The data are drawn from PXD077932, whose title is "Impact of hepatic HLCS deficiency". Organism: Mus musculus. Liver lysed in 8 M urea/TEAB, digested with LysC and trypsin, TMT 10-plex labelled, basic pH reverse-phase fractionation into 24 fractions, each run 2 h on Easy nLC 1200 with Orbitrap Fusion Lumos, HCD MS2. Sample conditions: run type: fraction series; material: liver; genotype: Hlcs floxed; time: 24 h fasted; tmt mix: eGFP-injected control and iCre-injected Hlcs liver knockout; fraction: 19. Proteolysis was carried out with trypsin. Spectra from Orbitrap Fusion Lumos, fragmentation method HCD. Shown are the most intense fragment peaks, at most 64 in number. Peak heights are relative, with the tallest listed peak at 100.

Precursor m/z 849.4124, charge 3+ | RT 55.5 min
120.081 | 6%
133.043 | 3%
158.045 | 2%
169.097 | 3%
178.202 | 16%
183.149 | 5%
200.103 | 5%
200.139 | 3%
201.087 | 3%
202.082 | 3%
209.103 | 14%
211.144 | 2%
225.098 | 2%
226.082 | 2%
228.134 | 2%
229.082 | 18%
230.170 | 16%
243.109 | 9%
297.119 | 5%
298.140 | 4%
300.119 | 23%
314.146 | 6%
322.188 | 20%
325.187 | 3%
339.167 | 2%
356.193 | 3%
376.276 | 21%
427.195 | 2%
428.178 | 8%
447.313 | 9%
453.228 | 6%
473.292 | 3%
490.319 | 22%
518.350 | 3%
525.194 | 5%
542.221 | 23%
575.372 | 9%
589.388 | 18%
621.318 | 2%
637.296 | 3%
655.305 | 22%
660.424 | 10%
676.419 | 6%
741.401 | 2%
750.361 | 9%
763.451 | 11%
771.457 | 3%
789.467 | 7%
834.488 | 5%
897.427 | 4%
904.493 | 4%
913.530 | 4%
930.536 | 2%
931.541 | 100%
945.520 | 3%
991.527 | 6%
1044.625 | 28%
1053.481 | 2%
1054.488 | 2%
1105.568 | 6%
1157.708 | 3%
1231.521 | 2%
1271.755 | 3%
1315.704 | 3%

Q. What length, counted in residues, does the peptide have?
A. It contains 21 residues.

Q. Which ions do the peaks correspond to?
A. 120.081 (imm(F)) | 133.043 (imm(C(cam))) | 209.103 (b2+) | 230.170 (intact tag) | 298.140 (PAE internal) | 322.188 (b3+) | 325.187 (PLN internal) | 376.276 (y1+) | 453.228 (b4+) | 473.292 (y2-NH3+) | 490.319 (y2+) | 589.388 (y3+) | 621.318 (b6+) | 660.424 (y4+) | 750.361 (b7+) | 771.457 (y5-H2O+) | 789.467 (y5+) | 897.427 (b8+) | 904.493 (y6+) | 991.527 (y7+) | 1053.481 (b10-H2O+) | 1054.488 (b10-H2O+ isotope) | 1105.568 (y8+) | 1231.521 (b11+) | 1315.704 (y10+)

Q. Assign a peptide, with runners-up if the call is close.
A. AHIMPAEFSSC(cam)PLNSDEAVNK(tmt)
Certainty: very strong

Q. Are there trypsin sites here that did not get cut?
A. It has none.